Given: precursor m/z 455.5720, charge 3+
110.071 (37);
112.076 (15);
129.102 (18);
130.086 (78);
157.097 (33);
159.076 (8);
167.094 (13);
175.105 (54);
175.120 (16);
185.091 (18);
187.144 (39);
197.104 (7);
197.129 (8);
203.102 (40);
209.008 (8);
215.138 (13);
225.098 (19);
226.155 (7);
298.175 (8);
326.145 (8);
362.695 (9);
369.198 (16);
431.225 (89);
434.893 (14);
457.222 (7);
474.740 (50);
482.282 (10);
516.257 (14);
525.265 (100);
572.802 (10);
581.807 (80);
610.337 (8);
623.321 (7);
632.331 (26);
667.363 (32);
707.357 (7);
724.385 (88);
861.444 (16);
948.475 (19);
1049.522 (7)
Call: TTITSHGGQIH[Carbamidomethyl]R
Estimated confidence: fairly confident, 90%
PTMs: carbamidomethylation on H11; Error: -1.1 ppm; Precursor neutral mass: 1363.694 Da; Order not shown by the fragments: none
Peak labels: 175.120 (y1 +R) | 369.198 (y2 +H[Carbamidomethyl]) | 482.282 (y3 +I) | 610.337 (y4 +Q) | 667.363 (y5 +G) | 724.385 (y6 +G) | 362.695 (y6(2+)) | 861.444 (y7 +H) | 431.225 (y7(2+)) | 948.475 (y8 +S) | 474.740 (y8(2+)) | 1049.522 (y9 +T) | 525.265 (y9(2+)) | 581.807 (y10(2+) +I) | 632.331 (y11(2+) +T) | 203.102 (b2 +TT) | 707.357 (y6-17) | 516.257 (y9-18(2+)) | 572.802 (y10-18(2+)) | 185.091 (b2-18) | 298.175 (b3-18) | 175.105 (a2) | 187.144 (internal-TI-28) | 197.104 (internal-SH-28) | 197.129 (internal-TI-18) | 215.138 (internal-TI) | 225.098 (internal-SH) | 326.145 (internal-TSH) | 110.071 (imm(H))

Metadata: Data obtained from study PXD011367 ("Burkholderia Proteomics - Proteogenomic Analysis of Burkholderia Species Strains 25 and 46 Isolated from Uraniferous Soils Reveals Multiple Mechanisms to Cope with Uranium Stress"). This sample is of Burkholderia sp. H5.7(2011) origin. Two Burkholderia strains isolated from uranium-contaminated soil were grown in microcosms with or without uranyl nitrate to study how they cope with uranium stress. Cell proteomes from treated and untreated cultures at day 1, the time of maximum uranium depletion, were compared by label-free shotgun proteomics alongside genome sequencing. The proteins had been digested by trypsin. Tandem mass spectra were obtained on Q Exactive.